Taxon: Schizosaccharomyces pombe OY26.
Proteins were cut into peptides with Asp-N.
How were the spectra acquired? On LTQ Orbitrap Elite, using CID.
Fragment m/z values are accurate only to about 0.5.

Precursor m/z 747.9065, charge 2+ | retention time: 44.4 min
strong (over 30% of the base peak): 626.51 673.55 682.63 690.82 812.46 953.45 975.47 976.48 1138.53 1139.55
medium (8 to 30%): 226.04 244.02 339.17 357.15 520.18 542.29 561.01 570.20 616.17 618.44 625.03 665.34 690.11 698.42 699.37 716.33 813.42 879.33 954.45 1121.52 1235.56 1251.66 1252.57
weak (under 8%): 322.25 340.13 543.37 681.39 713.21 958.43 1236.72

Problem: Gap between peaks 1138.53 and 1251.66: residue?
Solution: The interval measures 113.13 and matches leucine or isoleucine (L/I), residue mass 113.08.

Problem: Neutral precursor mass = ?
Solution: 1493.798 Da, i.e. (m/z − 1.00728) × 2.

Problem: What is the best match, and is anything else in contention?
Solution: DKIYYNRPGKQL
Conf.: very high, 99%

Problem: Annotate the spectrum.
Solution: {"b_2-H2O+": 226.04, "b_2+": 244.02, "b_3-H2O+": 339.17, "b_3+": 357.15, "b_4+": 520.18, "y_5+": 542.29, "y_5+ isotope": 543.37, "b_10++": 618.44, "y_10++": 626.51, "b_5-H2O+": 665.34, "y_6-NH3+": 681.39, "b_11++": 682.63, "y_11++": 690.82, "y_6+": 698.42, "y_6+ isotope": 699.37, "y_7+": 812.46, "y_7+ isotope": 813.42, "b_7+": 953.45, "b_7+ isotope": 954.45, "y_8-NH3+": 958.43, "y_8+": 975.47, "y_8+ isotope": 976.48, "y_9-NH3+": 1121.52, "y_9+": 1138.53, "y_9+ isotope": 1139.55, "b_10+": 1235.56, "b_10+ isotope": 1236.72, "y_10+": 1251.66, "y_10+ isotope": 1252.57}

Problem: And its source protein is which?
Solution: Sulfite reductase [NADPH] subunit beta (sir1, Q1K9C2), residues 827 to 838.

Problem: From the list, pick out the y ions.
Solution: y5, y6, y7, y8, y9, y10 and y11.

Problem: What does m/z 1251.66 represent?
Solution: Peak m/z 1251.66 -> y_10+: the last 10 residues (IYYNRPGKQL), charge 1+.